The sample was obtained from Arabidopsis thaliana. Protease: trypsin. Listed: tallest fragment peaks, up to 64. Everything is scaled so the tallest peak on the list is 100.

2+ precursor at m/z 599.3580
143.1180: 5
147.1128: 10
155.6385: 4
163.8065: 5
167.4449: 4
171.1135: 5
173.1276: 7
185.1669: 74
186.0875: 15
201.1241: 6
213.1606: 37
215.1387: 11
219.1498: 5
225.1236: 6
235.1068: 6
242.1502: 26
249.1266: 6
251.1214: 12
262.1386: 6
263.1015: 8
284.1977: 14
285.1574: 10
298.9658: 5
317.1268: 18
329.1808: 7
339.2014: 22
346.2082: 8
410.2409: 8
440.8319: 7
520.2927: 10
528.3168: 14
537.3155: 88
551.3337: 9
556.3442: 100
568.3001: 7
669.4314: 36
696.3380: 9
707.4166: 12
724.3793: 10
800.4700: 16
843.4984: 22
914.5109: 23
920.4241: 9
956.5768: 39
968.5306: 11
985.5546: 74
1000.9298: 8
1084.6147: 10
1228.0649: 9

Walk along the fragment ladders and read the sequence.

Precursor neutral mass is 1196.701 Da (m/z 599.3580, charge state 2+).

y ladder, starting at 19.018 for water plus a proton, read from the C-terminus:
y1 147.1128: +128.0950 = K
y3 346.2082: +199.0954 = a gap that may be A + Q (this step gives no order)
y5 556.3442: +210.1360 = a gap that may be L/I + P (this step gives no order)
y6 669.4314: +113.0872 = L/I
y7 800.4700: +131.0386 = M
y8 914.5109: +114.0409 = N
y9 985.5546: +71.0437 = A
y10 1084.6147: +99.0601 = V
Delta mass, final y ion to intact peptide (MH+): 113.09 = L/I

b ladder as read from the N-terminus, with a proton (1.007) as the base:
b2 213.1606: +212.1533 = a gap that may be L/I + V (this step gives no order)
b3 284.1977: +71.0371 = A

That gives LVANML[gap 210.1360][gap 199.0954]K; these steps do not settle the rest. Mass does not tell L from I, so L stands for either.

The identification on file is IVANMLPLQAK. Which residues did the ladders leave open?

The gap of 210.1360 is PL, calculated 210.137.
The gap of 199.0954 is QA, calculated 199.096.
The peptide's calculated mass is 1196.695 Da.

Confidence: firm, 99%
Marked peaks: 143.12 int(VA-CO) | 147.11 y1+ | 171.11 int(VA) | 185.17 a2+ | 186.09 int(AN) | 201.12 y2-NH3+ | 213.16 b2+ | 242.15 int(LQ) | 284.20 b3+ | 285.16 int(VAN) | 317.13 int(ANM) | 329.18 y3-NH3+ | 339.20 int(PLQ) | 346.21 y3+ | 410.24 int(PLQA) | 556.34 y5+ | 669.43 y6+ | 800.47 y7+ | 914.51 y8+ | 968.53 y9-NH3+ | 985.55 y9+ | 1084.61 y10+